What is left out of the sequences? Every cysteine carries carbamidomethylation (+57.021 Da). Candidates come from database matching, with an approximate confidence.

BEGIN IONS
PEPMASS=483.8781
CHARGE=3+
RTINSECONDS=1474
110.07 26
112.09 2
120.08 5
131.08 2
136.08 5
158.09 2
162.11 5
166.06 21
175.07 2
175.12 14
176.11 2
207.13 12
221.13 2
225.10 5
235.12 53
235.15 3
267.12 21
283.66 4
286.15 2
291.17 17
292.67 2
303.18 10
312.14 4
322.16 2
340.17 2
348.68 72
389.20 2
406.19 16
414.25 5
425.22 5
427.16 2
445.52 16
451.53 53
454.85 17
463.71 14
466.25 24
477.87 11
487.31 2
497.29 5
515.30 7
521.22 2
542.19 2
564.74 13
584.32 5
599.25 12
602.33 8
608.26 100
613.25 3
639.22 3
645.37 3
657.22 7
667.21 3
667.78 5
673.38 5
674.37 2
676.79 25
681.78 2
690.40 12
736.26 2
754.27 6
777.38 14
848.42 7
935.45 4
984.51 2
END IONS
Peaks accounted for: 175.12 (y1), 425.22 (y3), 291.17 (y4++), 348.68 (y5++), 406.19 (y6++), 463.71 (y7++), 521.22 (y8++), 564.74 (y9++), 608.26 (y10++), 676.79 (y11++), 451.53 (y11+++), 235.12 (b2), 322.16 (b3), 754.27 (b7), 158.09 (y1-NH3), 340.17 (y5-NH3++), 599.25 (y10-H2O++), 667.78 (y11-H2O++), 736.26 (b7-H2O), 207.13 (a2), 477.87 (precursor-H2O+++), 175.07 (SS internal), 225.10 (HS internal), 427.16 (HSSD internal), 110.07 (Imm-H), 112.09 (Imm-R-NH3), 136.08 (Imm-Y)
Sequence: PHSSDDDDRSYR
Estimated confidence: 0.99
Also possible: -
PTMs: none
Calculated mass: 1448.5916 Da
Explained intensity: 66%
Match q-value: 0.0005
Termini: one end was not made by the enzyme

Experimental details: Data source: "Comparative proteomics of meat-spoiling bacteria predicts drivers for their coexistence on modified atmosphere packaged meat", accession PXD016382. Recorded for this sample: material: bacterial cells; medium: meat simulation medium; time: exponential growth phase. The protein sample was treated with trypsin for digestion. The instrument was Q Exactive HF-X, and the fragmentation method was HCD.